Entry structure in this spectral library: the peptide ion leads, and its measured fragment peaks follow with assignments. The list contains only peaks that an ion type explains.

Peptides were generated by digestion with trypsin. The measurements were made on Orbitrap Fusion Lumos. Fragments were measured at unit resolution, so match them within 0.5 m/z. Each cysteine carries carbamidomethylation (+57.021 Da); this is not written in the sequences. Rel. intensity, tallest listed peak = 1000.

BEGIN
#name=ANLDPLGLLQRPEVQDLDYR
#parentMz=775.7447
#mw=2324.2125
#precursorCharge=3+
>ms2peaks
186.09   72 <b2>;
299.15   23 <b3>;
338.20   141 <y2>;
414.28   30 <b4>;
566.39   43 <y4>;
638.36   39 <y16+++>;
710.26   43 <y11++>;
757.57   48 <y12-H2O++>;
766.57   99 <y12++>;
851.71   235 <y14++>;
907.99   32 <y15++>;
947.58   50 <y16-H2O++>;
956.79   1000 <y16++>;
1014.33   264 <y17++>;
1070.92   130 <y18++>;
1134.50   57 <y9>
END
P(correct): 99%

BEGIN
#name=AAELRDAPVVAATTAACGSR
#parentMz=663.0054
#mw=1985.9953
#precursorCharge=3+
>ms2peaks
364.24   66 <b7++>;
462.41   228 <b9++>;
479.31   77 <y4>;
511.95   407 <b10++>;
547.47   246 <b11++>;
550.29   342 <y5>;
583.09   114 <b12++>;
603.29   76 <y6-H2O>;
621.30   406 <y6>;
656.39   74 <b6>;
722.32   454 <y7>;
723.47   98 <y7 13C>;
727.41   178 <b7>;
823.44   589 <y8>;
858.49   64 <y17++>;
876.43   169 <y9-H2O>;
894.48   392 <y9>;
923.57   1000 <b9>;
965.52   334 <y10>;
1022.61   474 <b10>;
1093.70   232 <b11>;
1164.76   144 <b12>
END
P(correct): 99%

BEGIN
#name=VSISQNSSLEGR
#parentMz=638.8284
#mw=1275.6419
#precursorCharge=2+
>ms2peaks
187.10   68 <b2>;
232.22   44 <y2>;
282.18   74 <b3-H2O>;
361.26   49 <y3>;
369.29   48 <b4-H2O>;
445.87   45 <y8++>;
474.43   52 <y4>;
480.54   96 <y9-H2O++>;
489.35   100 <y9++>;
561.43   242 <y5>;
580.46   81 <y11-H2O++>;
629.47   129 <b6>;
648.37   239 <y6>;
745.46   54 <y7-NH3>;
762.44   456 <y7>;
873.43   123 <y8-NH3>;
890.47   293 <y8>;
960.50   156 <y9-NH3>;
977.51   1000 <y9>;
1090.69   184 <y10>;
1177.78   136 <y11>
END
P(correct): 99%

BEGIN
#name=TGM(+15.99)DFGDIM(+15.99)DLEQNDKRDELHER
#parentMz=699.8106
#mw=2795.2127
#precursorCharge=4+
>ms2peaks
542.04   387 <y8++>;
607.33   203 <b6-H2O>;
683.43   369 <y5>;
686.47   398 <y16+++>;
720.59   453 <y11++>;
740.35   274 <b7>;
785.25   1000 <y12++>;
831.33   498 <y20+++>;
841.64   558 <y13++>;
853.48   216 <b8>;
898.88   349 <y14++>;
972.65   707 <y15++>;
1115.27   403 <y18++>
END
P(correct): 99%